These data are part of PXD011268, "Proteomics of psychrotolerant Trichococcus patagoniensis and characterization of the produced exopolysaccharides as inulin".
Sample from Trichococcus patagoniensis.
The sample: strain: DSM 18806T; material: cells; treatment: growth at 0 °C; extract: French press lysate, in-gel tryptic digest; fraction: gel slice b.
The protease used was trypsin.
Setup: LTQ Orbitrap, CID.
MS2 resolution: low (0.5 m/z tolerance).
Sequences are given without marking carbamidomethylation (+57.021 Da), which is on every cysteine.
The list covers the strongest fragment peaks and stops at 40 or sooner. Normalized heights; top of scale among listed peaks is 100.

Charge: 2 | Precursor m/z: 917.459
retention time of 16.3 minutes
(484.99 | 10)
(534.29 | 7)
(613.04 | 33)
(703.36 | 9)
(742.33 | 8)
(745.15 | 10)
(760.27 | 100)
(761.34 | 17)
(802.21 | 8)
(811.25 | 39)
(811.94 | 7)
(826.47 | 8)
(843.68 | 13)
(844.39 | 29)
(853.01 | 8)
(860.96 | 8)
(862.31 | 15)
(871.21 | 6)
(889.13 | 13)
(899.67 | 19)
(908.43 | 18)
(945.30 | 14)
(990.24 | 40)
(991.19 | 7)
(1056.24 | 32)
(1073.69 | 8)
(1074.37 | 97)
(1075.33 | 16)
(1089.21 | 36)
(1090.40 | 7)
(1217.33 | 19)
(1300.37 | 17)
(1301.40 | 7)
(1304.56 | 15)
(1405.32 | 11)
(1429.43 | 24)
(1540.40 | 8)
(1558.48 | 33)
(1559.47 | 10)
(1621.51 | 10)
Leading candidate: LVTDTSKVTEPEEEKE
How sure: 99%
Matched intensity: 83%
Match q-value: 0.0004
From protein: Carbohydrate ABC transporter substrate-binding protein (CUT1 family) (C8U37_104100, A0A2T5INT0)
Location: 409-424
Taxon: Trichococcus patagoniensis
Measured neutral mass: 1832.903 Da
Order not fixed by the main ion series: T3-D4, P11-E12
Peak identities: 703.36 y12^2+ | 745.15 b7 | 760.27 y6 | 761.34 y6 isotope | 802.21 y14-H2O^2+ | 811.25 y14^2+ | 843.68 b15^2+ | 844.39 b8 | 860.96 y15^2+ | 871.21 y7-H2O | 889.13 y7 | 908.43 precursor-H2O^2+ | 945.30 b9 | 990.24 y8 | 991.19 y8 isotope | 1056.24 b10-H2O | 1074.37 b10 | 1075.33 b10 isotope | 1089.21 y9 | 1090.40 y9 isotope | 1217.33 y10 | 1300.37 b12 | 1301.40 b12 isotope | 1304.56 y11 | 1405.32 y12 | 1429.43 b13 | 1558.48 b14 | 1559.47 b14 isotope | 1621.51 y14